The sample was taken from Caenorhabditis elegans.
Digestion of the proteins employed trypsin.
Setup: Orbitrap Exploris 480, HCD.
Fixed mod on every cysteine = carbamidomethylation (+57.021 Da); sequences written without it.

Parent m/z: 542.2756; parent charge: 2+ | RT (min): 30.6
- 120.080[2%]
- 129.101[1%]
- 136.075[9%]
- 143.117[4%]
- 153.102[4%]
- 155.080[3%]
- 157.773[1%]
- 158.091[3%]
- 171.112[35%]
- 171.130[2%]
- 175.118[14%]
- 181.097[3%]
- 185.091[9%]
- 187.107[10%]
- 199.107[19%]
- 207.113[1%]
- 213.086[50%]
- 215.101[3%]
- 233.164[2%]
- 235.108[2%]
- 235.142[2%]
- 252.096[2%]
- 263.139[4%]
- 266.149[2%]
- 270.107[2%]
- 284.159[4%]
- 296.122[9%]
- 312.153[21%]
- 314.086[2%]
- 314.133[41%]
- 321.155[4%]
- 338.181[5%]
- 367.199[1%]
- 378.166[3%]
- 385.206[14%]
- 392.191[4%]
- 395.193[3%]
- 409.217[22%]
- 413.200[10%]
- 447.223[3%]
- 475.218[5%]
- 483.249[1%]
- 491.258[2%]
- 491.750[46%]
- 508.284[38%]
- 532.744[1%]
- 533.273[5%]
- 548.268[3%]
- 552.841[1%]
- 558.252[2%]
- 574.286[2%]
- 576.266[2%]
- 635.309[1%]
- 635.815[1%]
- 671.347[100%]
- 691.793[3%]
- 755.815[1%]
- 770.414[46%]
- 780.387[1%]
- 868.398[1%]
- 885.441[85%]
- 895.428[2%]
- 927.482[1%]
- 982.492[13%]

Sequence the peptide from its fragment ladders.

Precursor neutral mass is 1082.537 Da (m/z 542.2756, charge state 2+).

The y series is read from the C-terminus and starts from water plus a proton (19.018):
y1 175.118: +156.100 = R
y2 338.181: +163.063 = Y
y3 409.217: +71.036 = A
y4 508.284: +99.067 = V
y5 671.347: +163.063 = Y
y6 770.414: +99.067 = V
y7 885.441: +115.027 = D
y8 982.492: +97.051 = P
Going from the last y ion to the whole peptide (MH+): 101.05 = T

b series read N-terminus first; origin at a proton (1.007):
b2 199.107: +198.100 = a gap that may be P + T (this step gives no order)
b3 314.133: +115.026 = D
b4 413.200: +99.067 = V
b5 576.266: +163.066 = Y

The match is TPDVYVAYR (calculated mass 1082.540 Da).

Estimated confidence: very high, 99%
Marked peaks: 175.118: y1; 338.181: y2; 409.217: y3; 508.284: y4; 671.347: y5; 770.414: y6; 885.441: y7; 982.492: y8; 491.750: y8(2+); 199.107: b2; 314.133: b3; 413.200: b4; 576.266: b5; 158.091: y1-17; 321.155: y2-17; 392.191: y3-17; 491.258: y4-17; 181.097: b2-18; 296.122: b3-18; 395.193: b4-18; 558.252: b5-18; 171.112: a2; 385.206: a4; 548.268: a5; 533.273: precursor-18(2+); 185.091: PD-28 internal; 187.107: DV-28 internal; 207.113: AY-28 internal; 213.086: PD internal; 215.101: DV internal; 235.108: AY internal; 235.142: VY-28 internal; 263.139: VY internal; 312.153: PDV internal; 378.166: DVY internal; 475.218: PDVY internal; 574.286: PDVYV internal; 136.075: immonium Y